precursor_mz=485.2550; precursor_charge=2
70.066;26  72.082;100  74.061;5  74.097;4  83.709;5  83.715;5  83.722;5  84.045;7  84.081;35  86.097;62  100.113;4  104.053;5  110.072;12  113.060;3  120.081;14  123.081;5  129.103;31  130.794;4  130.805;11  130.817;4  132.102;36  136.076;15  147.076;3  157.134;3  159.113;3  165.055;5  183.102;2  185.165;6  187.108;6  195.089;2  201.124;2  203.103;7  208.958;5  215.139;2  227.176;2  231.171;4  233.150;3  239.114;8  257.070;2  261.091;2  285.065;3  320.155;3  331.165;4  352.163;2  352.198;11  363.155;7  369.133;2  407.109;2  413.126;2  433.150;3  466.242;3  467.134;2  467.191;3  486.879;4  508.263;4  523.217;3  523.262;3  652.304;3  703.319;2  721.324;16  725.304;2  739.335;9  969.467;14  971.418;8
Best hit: THINGESVL, probability 99%
Modified residues: none
Mass error: +2.8 ppm
Explained intensity: 50%
Cleavages seen: 7 of 8
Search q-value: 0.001
Protein match: Microtubule-associated serine/threonine-protein kinase 3 (MAST3, O60307)
Protein positions: 1004-1012
Residues whose order the peaks leave open: T1-H2
Fragment matches:
imm V 72.08
a1 74.06
imm E-H2O 84.05
imm L/I 86.10
imm H 110.07
y1 132.10
internal SV-CO 159.11
internal SV 187.11
y2 231.17
b2 239.11
b3 352.20
b4 466.24
b5 523.26
b6 652.30
b7-H2O 721.32
b7 739.34

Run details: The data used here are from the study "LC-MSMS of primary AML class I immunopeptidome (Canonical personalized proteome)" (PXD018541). The sample is from Homo sapiens. Sample details: material: leukemic blasts; clinical group: acute myeloid leukemia; extract: MHC class I peptides. The peptides went into the measurement without being digested by a protease. These spectra were measured on Q Exactive HF.